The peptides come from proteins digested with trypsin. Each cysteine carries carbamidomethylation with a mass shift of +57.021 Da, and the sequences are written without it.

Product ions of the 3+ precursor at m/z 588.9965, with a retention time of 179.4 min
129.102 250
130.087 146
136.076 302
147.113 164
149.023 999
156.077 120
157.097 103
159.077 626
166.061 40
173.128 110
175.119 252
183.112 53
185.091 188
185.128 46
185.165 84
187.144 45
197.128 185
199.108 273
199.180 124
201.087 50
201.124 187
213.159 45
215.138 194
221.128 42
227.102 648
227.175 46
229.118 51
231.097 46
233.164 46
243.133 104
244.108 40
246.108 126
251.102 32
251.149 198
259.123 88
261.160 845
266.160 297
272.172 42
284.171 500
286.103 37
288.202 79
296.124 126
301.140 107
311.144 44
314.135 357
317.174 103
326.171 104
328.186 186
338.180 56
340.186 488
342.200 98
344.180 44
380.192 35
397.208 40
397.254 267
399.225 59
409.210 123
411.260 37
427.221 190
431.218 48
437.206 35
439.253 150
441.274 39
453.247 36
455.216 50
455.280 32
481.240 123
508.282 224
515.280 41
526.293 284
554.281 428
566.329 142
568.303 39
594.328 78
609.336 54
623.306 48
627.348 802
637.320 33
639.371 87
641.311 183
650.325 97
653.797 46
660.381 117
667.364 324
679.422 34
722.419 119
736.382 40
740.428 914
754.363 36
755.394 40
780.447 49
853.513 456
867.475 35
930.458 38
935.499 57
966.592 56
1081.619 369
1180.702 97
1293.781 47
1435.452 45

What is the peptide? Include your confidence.
SASPELVDLILTELHK
Certainty: near certain, 99%
Could also be: none

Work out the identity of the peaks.
147.11 y1; 284.17 y2; 397.25 y3; 526.29 y4; 627.35 y5; 740.43 y6; 853.51 y7; 966.59 y8; 1081.62 y9; 1180.70 y10; 1293.78 y11; 159.08 b2; 246.11 b3; 129.10 y1-18; 130.09 y1-17; 266.16 y2-18; 508.28 y4-18; 609.34 y5-18; 722.42 y6-18; 296.12 int SPE-18; 314.14 int SPE; 326.17 int LTE-18; 328.19 int LVD; 340.19 int PEL; 342.20 int ELV; 344.18 int LTE; 380.19 int ELH; 427.22 int SPEL; 439.25 int PELV; 441.27 int LVDL; 481.24 int TELH; 554.28 int PELVD; 667.36 int PELVDL

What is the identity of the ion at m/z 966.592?
The ion at m/z 966.592 is y8, corresponding to the last 8 residues (LILTELHK), charge 1+.